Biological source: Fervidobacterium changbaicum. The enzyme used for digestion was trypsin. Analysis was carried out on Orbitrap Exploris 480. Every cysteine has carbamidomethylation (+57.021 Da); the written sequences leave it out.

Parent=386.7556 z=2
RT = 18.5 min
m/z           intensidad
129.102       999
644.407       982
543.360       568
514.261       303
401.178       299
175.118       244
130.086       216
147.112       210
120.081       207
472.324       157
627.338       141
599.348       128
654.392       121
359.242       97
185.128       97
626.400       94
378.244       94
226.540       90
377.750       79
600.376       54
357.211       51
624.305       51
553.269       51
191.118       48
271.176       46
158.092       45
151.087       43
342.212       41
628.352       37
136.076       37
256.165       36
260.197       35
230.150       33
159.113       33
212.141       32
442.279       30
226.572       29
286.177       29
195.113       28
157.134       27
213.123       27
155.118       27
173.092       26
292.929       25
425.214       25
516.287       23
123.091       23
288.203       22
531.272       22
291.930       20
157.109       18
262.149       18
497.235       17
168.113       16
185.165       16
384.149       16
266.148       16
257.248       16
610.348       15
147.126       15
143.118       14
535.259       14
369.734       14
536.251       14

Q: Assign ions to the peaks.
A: y1+ +R (175.118), y2+ +I (288.203), y3+ +A (359.242), y4+ +L (472.324), y5+ +A (543.360), y6+ +T (644.407), b2+ +KT (230.150), y1-H2O+ (157.109), y1-NH3+ (158.092), y2-NH3+ (271.176), y3-NH3+ (342.212), y6-H2O+ (626.400), b2-H2O+ (212.141), b2-NH3+ (213.123), precursor-H2O++ (377.750), precursor-NH3++ (378.244), AL-CO internal (157.134), TA internal (173.092), AL internal (185.128), ALA internal (256.165), TAL internal (286.177), TALA internal (357.211)

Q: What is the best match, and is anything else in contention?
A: KTALAIR
Est. probability: 99%
Not ruled out: none

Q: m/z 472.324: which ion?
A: m/z 472.324 = y4+; the last 4 residues (LAIR), charge 1+.